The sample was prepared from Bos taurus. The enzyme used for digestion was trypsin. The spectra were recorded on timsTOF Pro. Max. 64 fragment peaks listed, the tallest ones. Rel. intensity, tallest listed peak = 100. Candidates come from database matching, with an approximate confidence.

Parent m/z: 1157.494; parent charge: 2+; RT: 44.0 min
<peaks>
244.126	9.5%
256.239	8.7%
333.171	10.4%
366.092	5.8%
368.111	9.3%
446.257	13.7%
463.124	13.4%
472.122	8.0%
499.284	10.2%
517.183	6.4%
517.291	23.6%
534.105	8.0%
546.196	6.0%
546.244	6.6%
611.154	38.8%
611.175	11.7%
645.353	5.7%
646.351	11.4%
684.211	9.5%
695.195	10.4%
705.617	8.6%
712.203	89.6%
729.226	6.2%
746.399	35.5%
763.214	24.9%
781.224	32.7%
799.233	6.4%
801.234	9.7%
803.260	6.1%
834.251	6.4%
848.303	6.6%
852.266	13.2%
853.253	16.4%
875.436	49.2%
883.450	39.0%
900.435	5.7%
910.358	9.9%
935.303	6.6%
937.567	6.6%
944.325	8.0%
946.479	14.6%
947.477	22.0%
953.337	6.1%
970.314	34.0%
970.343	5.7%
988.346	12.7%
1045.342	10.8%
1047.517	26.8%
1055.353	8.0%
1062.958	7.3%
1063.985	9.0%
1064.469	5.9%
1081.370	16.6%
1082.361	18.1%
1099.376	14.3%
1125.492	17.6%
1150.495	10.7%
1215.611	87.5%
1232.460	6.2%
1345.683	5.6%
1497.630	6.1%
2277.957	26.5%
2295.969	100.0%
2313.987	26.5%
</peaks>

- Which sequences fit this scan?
  [Acetyl]-M[Oxidation]M[Oxidation]C[Carbamidomethyl]GGTSATQPATAETQAIADK
Confidence in the match: secure

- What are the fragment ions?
  333.171  y3
446.257  y4
517.291  y5
645.353  y6
746.399  y7
875.436  y8
946.479  y9
1047.517  y10
1215.611  y12
1062.958  y21++
611.154  b5
712.203  b6
799.233  b7
1099.376  b10
244.126  y2-H2O
499.284  y5-H2O
900.435  y19-H2O++
781.224  b7-H2O
852.266  b8-H2O
1081.370  b10-H2O
1082.361  b10-NH3
684.211  a6
1125.492  precursor-CH4SO++
2313.987  precursor